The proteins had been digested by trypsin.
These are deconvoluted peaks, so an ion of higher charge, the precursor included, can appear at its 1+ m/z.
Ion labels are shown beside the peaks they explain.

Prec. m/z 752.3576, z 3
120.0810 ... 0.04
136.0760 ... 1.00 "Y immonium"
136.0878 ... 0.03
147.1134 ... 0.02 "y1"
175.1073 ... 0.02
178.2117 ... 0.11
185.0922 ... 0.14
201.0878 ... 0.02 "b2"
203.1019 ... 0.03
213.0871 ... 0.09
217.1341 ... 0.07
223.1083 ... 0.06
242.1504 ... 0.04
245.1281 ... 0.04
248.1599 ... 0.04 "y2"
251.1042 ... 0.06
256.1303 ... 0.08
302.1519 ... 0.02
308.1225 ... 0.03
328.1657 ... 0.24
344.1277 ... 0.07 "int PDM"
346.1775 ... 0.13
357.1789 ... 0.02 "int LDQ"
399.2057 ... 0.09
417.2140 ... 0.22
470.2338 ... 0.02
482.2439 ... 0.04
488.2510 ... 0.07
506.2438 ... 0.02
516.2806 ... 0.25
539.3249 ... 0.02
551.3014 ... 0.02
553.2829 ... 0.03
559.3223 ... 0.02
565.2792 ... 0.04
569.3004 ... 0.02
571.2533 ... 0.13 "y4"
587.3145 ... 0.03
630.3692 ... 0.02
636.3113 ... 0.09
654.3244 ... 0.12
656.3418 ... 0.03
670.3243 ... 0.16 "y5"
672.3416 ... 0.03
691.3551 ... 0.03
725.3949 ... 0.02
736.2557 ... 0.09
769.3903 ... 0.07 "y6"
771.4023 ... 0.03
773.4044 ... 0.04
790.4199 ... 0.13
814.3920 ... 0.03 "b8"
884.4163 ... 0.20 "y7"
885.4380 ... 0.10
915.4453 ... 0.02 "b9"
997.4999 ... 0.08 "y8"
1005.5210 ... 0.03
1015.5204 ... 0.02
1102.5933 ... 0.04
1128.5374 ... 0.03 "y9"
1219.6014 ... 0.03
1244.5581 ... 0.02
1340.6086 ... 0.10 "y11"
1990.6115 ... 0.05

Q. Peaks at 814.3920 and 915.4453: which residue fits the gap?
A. Gap: 101.0533 | Match: threonine (T) | Residue mass: 101.0477

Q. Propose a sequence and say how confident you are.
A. EALDQSGITPDMIDVVC[+57.0215]YTK (confidence 0.99)